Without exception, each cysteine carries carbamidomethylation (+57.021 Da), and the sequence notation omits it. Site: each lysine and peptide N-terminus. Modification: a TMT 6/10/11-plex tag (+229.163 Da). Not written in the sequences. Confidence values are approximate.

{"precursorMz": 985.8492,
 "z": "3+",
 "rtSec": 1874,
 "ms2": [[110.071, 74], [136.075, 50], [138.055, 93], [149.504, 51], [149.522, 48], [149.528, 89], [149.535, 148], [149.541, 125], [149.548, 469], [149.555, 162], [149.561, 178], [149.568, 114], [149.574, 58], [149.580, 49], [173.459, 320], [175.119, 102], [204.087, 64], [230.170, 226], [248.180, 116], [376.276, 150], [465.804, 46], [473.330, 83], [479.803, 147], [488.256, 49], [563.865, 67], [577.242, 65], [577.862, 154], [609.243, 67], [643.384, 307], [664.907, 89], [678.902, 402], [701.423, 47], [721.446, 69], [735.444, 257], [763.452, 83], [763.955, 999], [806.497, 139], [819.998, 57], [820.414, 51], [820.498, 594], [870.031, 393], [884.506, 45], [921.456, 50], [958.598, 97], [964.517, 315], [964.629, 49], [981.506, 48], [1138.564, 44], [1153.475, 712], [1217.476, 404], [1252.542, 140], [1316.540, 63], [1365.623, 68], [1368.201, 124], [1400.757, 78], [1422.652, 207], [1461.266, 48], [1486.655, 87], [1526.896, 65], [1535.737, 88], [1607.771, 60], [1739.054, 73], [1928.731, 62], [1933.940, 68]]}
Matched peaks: Y immonium 136.08 | y1 175.12 | tag ion 230.17 | b4^2 479.80 | b2 488.26 | y9-CH4SO^2 577.24 | b6^2 577.86 | y9^2 609.24 | b7^2 643.38 | b8^2 678.90 | b9^2 735.44 | b10^2 763.96 | b11^2 820.50 | b12^2 870.03 | b4 958.60 | p-CH4SO^3 964.52 | y9-CH4SO 1153.48 | y9 1217.48 | y10-CH4SO 1252.54 | y10 1316.54 | y11-CH4SO 1365.62 | y12-CH4SO 1422.65 | y12 1486.66 | b10 1526.90 | y13-CH4SO 1535.74 | b12 1739.05 | y17-CH4SO 1933.94
Sequence: EEIKPVMALGIVPMCSYQM[Oxidation]ER 60%; or EEIKPVMALGIVPM[Oxidation]CSYQMER 35%
The fragments leave the site open.
Protein: Carnitine O-palmitoyltransferase 1, muscle isoform (CPT1B, Q92523)
Location: 291-311
Organism: Homo sapiens

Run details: The sample derives from Homo sapiens. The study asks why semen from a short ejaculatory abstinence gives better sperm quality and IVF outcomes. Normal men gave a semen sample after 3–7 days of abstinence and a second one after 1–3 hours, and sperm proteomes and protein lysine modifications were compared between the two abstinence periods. Experimental condition: material: sperm from semen; clinical group: normal. Peptides were produced with trypsin as the protease. Precursors were fragmented using HCD; instrument: Orbitrap Fusion.